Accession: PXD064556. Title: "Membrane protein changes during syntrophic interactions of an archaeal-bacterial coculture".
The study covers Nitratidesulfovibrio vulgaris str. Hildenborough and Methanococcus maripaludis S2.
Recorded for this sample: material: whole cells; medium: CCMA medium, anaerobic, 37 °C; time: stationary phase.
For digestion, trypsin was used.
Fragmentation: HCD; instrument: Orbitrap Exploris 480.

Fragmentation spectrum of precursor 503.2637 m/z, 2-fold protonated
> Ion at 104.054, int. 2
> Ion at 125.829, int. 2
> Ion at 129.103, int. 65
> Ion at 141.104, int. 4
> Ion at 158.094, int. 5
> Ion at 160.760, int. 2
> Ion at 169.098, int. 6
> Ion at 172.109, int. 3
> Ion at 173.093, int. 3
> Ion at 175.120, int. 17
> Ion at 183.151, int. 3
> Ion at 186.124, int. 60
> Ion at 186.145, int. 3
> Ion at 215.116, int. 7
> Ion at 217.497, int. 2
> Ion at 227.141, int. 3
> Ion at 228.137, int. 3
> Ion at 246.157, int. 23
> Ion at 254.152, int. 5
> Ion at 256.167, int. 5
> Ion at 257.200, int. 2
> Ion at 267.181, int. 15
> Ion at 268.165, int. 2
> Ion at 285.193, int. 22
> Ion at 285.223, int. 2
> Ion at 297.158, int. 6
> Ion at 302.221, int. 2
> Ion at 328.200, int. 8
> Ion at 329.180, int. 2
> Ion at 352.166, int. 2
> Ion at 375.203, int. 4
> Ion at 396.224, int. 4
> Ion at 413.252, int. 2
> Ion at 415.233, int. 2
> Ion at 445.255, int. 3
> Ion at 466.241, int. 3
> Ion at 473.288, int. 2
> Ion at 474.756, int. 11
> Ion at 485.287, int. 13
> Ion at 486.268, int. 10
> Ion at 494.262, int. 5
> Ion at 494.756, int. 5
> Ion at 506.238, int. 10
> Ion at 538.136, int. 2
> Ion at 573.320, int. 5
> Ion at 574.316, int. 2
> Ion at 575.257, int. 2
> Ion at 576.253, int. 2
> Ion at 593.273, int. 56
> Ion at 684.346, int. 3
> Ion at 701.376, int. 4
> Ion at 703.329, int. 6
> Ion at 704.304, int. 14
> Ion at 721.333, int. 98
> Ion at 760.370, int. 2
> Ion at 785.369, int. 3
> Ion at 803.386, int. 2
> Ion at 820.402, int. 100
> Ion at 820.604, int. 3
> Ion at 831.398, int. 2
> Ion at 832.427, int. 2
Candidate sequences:
#1 GKVQSMEAR - 99%
Mods: none
Error: +5.5 ppm
Intensity explained: 70%
Backbone bonds with an ion: 8 of 8
From protein: Elongation factor G (fusA, Q72CI3)
Residues: 628-636
Measured neutral mass: 1004.513 Da
Order not shown by the fragments: none
Fragment ions:
104.05: Imm-M
158.09: y1-NH3
169.10: b2-NH3
175.12: y1
186.12: b2
228.14: int VQ
246.16: y2
257.20: a3
267.18: b3-H2O
268.17: b3-NH3
285.19: b3
352.17: y6-H2O++
375.20: y3
396.22: b4-NH3
413.25: b4
466.24: y8-NH3++
474.76: y8++
494.26: parent-H2O++
506.24: y4
575.26: y5-H2O
593.27: y5
704.30: y6-NH3
721.33: y6
760.37: b7
820.40: y7